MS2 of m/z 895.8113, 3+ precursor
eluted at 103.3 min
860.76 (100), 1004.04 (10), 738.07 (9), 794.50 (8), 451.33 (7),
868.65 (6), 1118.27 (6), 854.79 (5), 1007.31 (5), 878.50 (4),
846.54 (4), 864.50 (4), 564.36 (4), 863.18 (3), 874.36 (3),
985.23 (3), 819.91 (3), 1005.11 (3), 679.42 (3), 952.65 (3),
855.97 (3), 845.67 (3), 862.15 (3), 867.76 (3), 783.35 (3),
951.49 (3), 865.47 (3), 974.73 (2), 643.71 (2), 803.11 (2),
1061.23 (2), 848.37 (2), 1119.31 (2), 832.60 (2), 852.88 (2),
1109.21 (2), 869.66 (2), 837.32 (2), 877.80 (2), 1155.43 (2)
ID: [TMTpro]-VDYM[Oxidation]GSSILMGIFSNADLK[TMTpro] - 75% / [TMTpro]-VDYMGSSILM[Oxidation]GIFSNADLK[TMTpro] - 10%
Positional isomers that this scan does not fully resolve.
Source protein: Bridge-like lipid transfer protein family member 1 (BLTP1, Q2LD37)
Residues: 4505-4523
Precursor neutral mass: 2684.412 Da
Identified fragments for the first candidate:
- b16^2, 1004.04
- b11^2, 738.07
- b12^2, 794.50
- y1, 451.33
- y5-H2O, 846.54
- y5, 864.50
- y2, 564.36
- y3, 679.42
- y6, 951.49
- y5 iso1, 865.47

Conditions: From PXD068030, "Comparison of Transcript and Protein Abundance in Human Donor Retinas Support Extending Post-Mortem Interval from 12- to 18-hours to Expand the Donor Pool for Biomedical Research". The sample was taken from Homo sapiens. Conditions of this sample: material: retina (macular punch inferior to fovea); mixed in multiplex: post-mortem interval 12 h and 18 h, 7 donors; fraction: high pH fraction 34% acetonitrile. The protein sample was treated with trypsin for digestion. The measurements used Orbitrap Eclipse as the mass spectrometer and CID for fragmentation. Expect fragment mass errors of up to 0.5 m/z.